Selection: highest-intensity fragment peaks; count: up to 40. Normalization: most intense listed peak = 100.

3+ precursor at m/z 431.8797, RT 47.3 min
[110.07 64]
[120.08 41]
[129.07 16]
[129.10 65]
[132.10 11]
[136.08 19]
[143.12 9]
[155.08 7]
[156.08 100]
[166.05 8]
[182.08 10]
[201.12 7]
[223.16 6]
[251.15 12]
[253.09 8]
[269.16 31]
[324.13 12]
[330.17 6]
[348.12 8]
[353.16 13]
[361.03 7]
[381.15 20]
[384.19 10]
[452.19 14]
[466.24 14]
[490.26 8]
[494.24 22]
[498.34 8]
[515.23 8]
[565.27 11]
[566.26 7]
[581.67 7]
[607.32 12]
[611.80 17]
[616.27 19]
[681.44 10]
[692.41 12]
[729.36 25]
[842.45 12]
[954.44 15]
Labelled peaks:
mz,ion
156.08,y1 +H
269.16,y2 +L
384.19,y3 +D
515.23,y4 +M
616.27,y5 +T
729.36,y6 +I
842.45,y7 +I
490.26,y8(2+) +H
611.80,y11(2+) +GAD
129.07,b2 +AG
452.19,b5 +ADH
565.27,b6 +I
251.15,y2-18
253.09,internal-DH
324.13,internal-ADH
348.12,internal-TMD
381.15,internal-GADH
110.07,imm(H)
Peptide candidates:
#1 AGADHIITMDLH 99%
Molecular formula: C55H88N16O18S
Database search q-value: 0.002
Order taken from the database: A3-D4

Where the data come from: Organisms in this study: Escherichia coli and Homo sapiens. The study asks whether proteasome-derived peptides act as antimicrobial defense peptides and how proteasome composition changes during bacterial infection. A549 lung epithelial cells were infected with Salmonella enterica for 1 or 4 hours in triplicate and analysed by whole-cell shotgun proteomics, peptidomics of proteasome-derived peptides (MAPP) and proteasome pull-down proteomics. Sample details: strain: A549; material: cells. Take into account that no protease digestion was applied to these peptides. Spectra were recorded on Orbitrap Exploris 480 using HCD fragmentation.